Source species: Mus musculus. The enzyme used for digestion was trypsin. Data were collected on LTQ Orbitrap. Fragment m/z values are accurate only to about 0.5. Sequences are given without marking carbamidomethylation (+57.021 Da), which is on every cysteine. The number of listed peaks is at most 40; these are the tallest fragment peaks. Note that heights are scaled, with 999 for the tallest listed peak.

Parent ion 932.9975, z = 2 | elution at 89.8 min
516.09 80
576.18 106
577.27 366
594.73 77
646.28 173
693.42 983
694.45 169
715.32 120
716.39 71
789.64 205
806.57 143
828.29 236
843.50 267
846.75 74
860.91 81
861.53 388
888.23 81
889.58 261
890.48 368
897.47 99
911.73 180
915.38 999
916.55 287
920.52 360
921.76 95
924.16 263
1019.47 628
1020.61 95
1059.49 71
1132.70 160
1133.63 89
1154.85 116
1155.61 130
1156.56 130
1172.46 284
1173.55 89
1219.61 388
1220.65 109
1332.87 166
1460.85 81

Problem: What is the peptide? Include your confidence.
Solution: CPFGALSIVNLPSNLEK(+6)
P(correct): 0.99

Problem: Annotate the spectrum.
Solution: 646.28 [b6] | 693.42 [y6] | 694.45 [y6 13C] | 715.32 [b7-H2O] | 716.39 [b7-H2O 13C] | 806.57 [y7] | 828.29 [b8-H2O] | 920.52 [y8] | 924.16 [precursor-H2O++] | 1019.47 [y9] | 1020.61 [y9 13C] | 1059.49 [b10] | 1132.70 [y10] | 1133.63 [y10 13C] | 1155.61 [b11-NH3] | 1172.46 [b11] | 1173.55 [b11 13C] | 1219.61 [y11] | 1220.65 [y11 13C] | 1332.87 [y12] | 1460.85 [y14]

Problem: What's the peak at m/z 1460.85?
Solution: The ion y14 gives the peak at m/z 1460.85; it corresponds to the last 14 residues (GALSIVNLPSNLEK), charge 1+.

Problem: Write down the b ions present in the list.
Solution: b6, b10 and b11.